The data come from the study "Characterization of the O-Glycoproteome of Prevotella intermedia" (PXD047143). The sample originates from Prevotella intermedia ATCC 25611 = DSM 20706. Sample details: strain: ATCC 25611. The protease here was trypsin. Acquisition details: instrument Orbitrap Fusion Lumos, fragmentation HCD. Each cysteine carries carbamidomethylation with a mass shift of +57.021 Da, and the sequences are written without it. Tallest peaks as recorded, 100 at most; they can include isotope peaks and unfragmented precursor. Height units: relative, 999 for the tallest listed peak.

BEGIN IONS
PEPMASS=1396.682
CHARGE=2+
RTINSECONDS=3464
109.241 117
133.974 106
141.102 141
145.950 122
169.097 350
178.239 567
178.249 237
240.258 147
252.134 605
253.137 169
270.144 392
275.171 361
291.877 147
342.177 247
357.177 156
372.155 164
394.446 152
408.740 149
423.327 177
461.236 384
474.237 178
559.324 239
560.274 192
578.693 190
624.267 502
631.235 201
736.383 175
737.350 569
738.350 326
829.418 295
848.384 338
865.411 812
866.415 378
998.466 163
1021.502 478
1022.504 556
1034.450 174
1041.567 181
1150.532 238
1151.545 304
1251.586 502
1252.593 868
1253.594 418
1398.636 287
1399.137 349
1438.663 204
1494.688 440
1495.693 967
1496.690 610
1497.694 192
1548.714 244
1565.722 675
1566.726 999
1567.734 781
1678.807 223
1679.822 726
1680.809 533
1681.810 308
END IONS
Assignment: GEPATFGLNQVIAGWTEGVQLM[Dioxidation]GEGAK
Estimated probability: 40%
Measured neutral mass: 2791.349 Da
Peak annotations: 275.171 (y3), 461.236 (y5), 624.267 (y6), 737.350 (y7), 865.411 (y8), 1021.502 (y10), 1150.532 (y11), 1251.586 (y12), 1494.688 (y14), 1565.722 (y15), 1678.807 (y16), 848.384 (y8-NH3), 1548.714 (y15-NH3), 998.466 (b10-NH3), 252.134 (internal PAT-H2O), 270.144 (internal PAT), 342.177 (internal NQV), 474.237 (internal PATFG), 253.137 (internal PAT-H2O 13C), 738.350 (y7 13C), 866.415 (y8 13C), 1022.504 (y10 13C), 1151.545 (y11 13C), 1566.726 (y15 13C), 1567.734 (y15 13C2)